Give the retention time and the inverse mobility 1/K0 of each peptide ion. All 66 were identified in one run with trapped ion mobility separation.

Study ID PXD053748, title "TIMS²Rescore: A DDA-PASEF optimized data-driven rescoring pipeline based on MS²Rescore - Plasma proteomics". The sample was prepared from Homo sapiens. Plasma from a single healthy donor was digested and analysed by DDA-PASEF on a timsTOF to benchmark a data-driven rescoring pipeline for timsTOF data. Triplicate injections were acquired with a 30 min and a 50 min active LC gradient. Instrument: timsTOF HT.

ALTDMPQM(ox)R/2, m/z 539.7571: 15.9 min, 1/K0 0.837
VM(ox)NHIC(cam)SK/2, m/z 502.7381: 7.2 min, 1/K0 0.810
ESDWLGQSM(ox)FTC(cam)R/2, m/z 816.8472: 24.8 min, 1/K0 1.023
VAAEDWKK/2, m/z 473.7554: 11.0 min, 1/K0 0.824
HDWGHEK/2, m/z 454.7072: 7.0 min, 1/K0 0.804
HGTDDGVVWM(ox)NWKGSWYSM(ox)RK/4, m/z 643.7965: 23.6 min, 1/K0 0.889
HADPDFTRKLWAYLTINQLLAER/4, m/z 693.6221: 32.1 min, 1/K0 0.882
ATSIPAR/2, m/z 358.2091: 10.6 min, 1/K0 0.694
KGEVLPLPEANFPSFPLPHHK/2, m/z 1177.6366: 29.6 min, 1/K0 1.257
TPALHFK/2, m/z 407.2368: 15.9 min, 1/K0 0.778
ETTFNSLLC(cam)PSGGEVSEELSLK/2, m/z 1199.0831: 31.4 min, 1/K0 1.245
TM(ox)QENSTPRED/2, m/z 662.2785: 7.7 min, 1/K0 0.881
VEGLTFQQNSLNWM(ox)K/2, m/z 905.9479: 27.2 min, 1/K0 1.122
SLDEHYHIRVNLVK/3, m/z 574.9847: 20.2 min, 1/K0 0.834
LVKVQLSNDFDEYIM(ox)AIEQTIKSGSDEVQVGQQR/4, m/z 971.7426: 32.9 min, 1/K0 0.998
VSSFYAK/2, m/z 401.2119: 14.0 min, 1/K0 0.737
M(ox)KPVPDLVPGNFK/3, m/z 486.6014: 23.3 min, 1/K0 0.868
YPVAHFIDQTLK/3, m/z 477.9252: 25.0 min, 1/K0 0.788
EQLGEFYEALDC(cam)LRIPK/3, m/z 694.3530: 31.8 min, 1/K0 0.951
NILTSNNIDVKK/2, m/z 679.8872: 18.4 min, 1/K0 0.975
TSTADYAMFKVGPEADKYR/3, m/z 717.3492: 22.5 min, 1/K0 0.901
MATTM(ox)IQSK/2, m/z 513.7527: 11.4 min, 1/K0 0.827
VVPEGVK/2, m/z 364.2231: 11.8 min, 1/K0 0.730
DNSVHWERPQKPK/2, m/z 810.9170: 12.1 min, 1/K0 1.031
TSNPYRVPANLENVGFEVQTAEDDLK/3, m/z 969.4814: 30.7 min, 1/K0 1.043
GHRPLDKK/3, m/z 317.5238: 2.2 min, 1/K0 0.670
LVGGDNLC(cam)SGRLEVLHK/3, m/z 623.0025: 21.2 min, 1/K0 0.880
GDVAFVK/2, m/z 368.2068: 16.5 min, 1/K0 0.711
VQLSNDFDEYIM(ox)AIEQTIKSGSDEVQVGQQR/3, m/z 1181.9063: 33.2 min, 1/K0 1.097
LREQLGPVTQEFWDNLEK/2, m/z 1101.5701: 30.7 min, 1/K0 1.220
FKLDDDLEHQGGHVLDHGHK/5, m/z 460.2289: 18.3 min, 1/K0 0.771
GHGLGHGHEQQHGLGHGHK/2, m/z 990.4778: 3.8 min, 1/K0 1.129
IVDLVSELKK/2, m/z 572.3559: 24.1 min, 1/K0 0.916
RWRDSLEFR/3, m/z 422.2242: 18.3 min, 1/K0 0.763
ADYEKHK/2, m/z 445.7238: 0.7 min, 1/K0 0.744
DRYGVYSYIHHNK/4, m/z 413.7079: 16.2 min, 1/K0 0.702
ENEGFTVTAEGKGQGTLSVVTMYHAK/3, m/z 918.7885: 24.9 min, 1/K0 1.123
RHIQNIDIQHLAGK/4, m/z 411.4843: 17.4 min, 1/K0 0.729
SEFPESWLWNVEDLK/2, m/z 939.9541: 32.6 min, 1/K0 1.121
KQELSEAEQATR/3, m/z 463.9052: 11.1 min, 1/K0 0.784
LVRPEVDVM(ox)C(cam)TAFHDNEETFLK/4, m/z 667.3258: 28.0 min, 1/K0 0.924
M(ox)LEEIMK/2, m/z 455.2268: 18.1 min, 1/K0 0.844
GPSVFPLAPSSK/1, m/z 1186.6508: 25.4 min, 1/K0 1.261
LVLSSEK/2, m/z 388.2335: 14.0 min, 1/K0 0.743
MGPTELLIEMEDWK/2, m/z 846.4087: 32.8 min, 1/K0 1.076
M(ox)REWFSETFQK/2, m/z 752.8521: 22.7 min, 1/K0 0.987
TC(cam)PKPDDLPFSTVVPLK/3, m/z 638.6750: 29.3 min, 1/K0 0.896
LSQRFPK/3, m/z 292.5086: 11.8 min, 1/K0 0.652
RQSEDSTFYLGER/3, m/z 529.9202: 19.0 min, 1/K0 0.806
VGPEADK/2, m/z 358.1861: 7.9 min, 1/K0 0.674
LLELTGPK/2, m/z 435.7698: 21.9 min, 1/K0 0.787
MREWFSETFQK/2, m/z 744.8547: 24.2 min, 1/K0 0.993
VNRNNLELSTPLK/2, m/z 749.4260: 20.3 min, 1/K0 1.035
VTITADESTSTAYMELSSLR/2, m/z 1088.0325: 29.7 min, 1/K0 1.210
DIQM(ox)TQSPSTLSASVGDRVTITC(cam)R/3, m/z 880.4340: 23.4 min, 1/K0 1.076
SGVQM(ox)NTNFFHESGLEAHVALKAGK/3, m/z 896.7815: 23.0 min, 1/K0 1.090
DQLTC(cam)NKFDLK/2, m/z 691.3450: 19.5 min, 1/K0 0.965
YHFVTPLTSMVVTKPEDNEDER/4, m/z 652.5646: 26.9 min, 1/K0 0.924
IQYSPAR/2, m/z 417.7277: 12.4 min, 1/K0 0.774
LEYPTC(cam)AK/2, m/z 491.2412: 15.3 min, 1/K0 0.814
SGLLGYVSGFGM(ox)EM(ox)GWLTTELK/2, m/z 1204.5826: 32.7 min, 1/K0 1.257
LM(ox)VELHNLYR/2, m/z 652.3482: 22.6 min, 1/K0 0.980
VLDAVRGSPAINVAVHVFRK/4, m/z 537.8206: 26.0 min, 1/K0 0.818
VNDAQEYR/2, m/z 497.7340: 9.3 min, 1/K0 0.809
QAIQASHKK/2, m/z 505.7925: 2.4 min, 1/K0 0.830
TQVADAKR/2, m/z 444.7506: 6.4 min, 1/K0 0.789